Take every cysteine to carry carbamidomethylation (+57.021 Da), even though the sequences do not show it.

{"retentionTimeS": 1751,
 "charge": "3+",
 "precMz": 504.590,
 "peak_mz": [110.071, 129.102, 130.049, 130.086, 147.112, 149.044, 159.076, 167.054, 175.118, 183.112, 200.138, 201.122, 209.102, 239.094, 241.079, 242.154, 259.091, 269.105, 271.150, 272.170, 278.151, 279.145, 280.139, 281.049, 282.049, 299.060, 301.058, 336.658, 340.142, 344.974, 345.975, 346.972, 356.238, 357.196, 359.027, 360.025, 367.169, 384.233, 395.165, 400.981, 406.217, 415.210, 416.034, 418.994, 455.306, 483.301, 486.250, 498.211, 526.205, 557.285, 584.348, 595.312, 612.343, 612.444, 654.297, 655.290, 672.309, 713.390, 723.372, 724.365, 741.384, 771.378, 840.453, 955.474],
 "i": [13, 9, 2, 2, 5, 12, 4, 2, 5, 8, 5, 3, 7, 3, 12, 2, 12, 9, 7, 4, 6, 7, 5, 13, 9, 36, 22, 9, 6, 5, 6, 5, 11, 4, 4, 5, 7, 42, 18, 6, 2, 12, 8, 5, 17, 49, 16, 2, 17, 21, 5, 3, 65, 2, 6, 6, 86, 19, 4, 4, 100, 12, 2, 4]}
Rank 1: RNLVEEVN[Deamidated]AAHMK, probability 0.99
Calculated mass: 1510.7562 Da
Matched intensity: 73%
Organism: Homo sapiens
Neutral mass: 1510.748 Da
Order not shown by the fragments: R1-N2
Labelled peaks:
Imm-H 110.071
y1-H2O+ 129.102
y1-NH3+ 130.086
y1+ 147.112
int(AH) 209.102
int(EE-H2O) 241.079
b4++ 242.154
int(EE) 259.091
int(HM) 269.105
b2+ 271.150
y2+ 278.151
y5++ 279.145
int(AAH) 280.139
y6++ 336.658
int(AHM) 340.142
a3+ 356.238
b3+ 384.233
int(N[Deamidated]AAH) 395.165
y3+ 415.210
a4+ 455.306
b4+ 483.301
y4+ 486.250
y5+ 557.285
a5+ 584.348
b5-NH3+ 595.312
b5+ 612.343
y6+ 672.309
a6+ 713.390
b6-H2O+ 723.372
b6-NH3+ 724.365
b6+ 741.384
y7+ 771.378
b7+ 840.453
b8+ 955.474

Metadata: Derived from Homo sapiens. Digestion: trypsin. How were the ions fragmented? By HCD.